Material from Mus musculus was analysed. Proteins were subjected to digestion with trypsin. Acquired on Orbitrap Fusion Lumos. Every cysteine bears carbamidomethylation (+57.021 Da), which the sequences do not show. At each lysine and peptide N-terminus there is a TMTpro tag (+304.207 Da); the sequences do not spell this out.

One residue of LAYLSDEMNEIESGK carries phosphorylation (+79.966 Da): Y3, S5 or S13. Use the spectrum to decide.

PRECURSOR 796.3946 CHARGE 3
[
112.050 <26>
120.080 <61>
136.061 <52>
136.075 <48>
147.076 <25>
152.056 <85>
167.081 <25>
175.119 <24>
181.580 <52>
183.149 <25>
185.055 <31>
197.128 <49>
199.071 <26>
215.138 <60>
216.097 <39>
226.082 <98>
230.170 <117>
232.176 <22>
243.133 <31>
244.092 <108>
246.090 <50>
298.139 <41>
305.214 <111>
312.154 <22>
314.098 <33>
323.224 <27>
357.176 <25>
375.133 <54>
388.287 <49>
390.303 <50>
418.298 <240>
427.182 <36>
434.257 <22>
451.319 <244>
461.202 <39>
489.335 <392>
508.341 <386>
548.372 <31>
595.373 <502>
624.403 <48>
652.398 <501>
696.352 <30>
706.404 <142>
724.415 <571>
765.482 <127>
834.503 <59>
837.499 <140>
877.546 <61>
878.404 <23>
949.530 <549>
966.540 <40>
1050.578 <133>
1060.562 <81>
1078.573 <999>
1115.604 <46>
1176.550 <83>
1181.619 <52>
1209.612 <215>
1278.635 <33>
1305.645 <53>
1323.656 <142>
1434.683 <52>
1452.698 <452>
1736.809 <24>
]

Assigned site S5: LAYLS(ph)DEMNEIESGK. Judged by b3 at 652.398 and b4 at 765.482, the fit is to S5 and not to Y3. A modification at S5 accounts for y3 at 595.373, y4 at 724.415 and y5 at 837.499, whereas one at S13 does not.

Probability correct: 99%
Ion assignments:
m/z 136.075: imm. Y
m/z 215.138: int EI-CO
m/z 216.097: int NE-CO
m/z 226.082: int NE-H2O
m/z 243.133: int EI
m/z 244.092: int NE
m/z 246.090: int MN
m/z 305.214: cleaved tag
m/z 357.176: int NEI
m/z 375.133: int EMN
m/z 390.303: a1
m/z 418.298: b1
m/z 451.319: y1
m/z 489.335: b2
m/z 508.341: y2
m/z 595.373: y3
m/z 624.403: a3
m/z 652.398: b3
m/z 706.404: y4-H2O
m/z 724.415: y4
m/z 765.482: b4
m/z 834.503: b5-H3PO4
m/z 837.499: y5
m/z 949.530: b6-H3PO4
m/z 966.540: y6
m/z 1078.573: b7-H3PO4
m/z 1176.550: b7
m/z 1209.612: b8-H3PO4
m/z 1323.656: b9-H3PO4
m/z 1452.698: b10-H3PO4